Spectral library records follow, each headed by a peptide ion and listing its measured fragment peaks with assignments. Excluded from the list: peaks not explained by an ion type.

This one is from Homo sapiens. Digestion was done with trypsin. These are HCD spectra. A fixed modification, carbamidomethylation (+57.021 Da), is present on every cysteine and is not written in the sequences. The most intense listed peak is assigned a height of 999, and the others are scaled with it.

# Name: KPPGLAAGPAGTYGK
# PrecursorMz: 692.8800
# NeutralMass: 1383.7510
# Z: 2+
mass & Height & label \\
1256.665 & 58 & y14 \\
1238.653 & 21 & b14 \\
1181.631 & 23 & b13 \\
1159.611 & 453 & y13 \\
1141.601 & 35 & y13-H2O \\
1062.559 & 95 & y12 \\
1018.570 & 44 & b12 \\
1005.538 & 26 & y11 \\
1000.556 & 19 & b12-H2O \\
917.520 & 16 & b11 \\
892.453 & 117 & y10 \\
821.416 & 79 & y9 \\
750.379 & 122 & y8 \\
732.372 & 11 & y8-H2O \\
683.877 & 72 & precursor-H2O++ \\
635.387 & 18 & b7 \\
628.836 & 999 & y14++ \\
619.833 & 44 & b14++ \\
580.310 & 118 & y13++ \\
564.350 & 23 & b6 \\
525.267 & 36 & y5 \\
507.293 & 37 & internal PPGLAA \\
500.782 & 17 & b12-H2O++ \\
493.314 & 20 & b5 \\
436.255 & 24 & internal PPGLA \\
410.240 & 16 & internal PGLAA \\
367.198 & 82 & y3 \\
365.218 & 29 & internal PPGL \\
339.203 & 17 & internal PGLA \\
305.197 & 27 & b3-H2O \\
268.166 & 34 & internal PGL \\
226.155 & 104 & b2 \\
209.129 & 36 & b2-NH3 \\
208.145 & 58 & b2-H2O \\
204.135 & 144 & y2 \\
195.113 & 22 & internal PP \\
186.124 & 24 & y2-H2O \\
169.097 & 14 & internal PA \\
155.082 & 38 & internal PG \\
147.113 & 61 & y1 \\
136.076 & 164 & imm. Y \\
130.086 & 35 & y1-NH3 \\
129.103 & 312 & y1-H2O \\
101.108 & 15 & a1 \\
//
Probability correct: 90%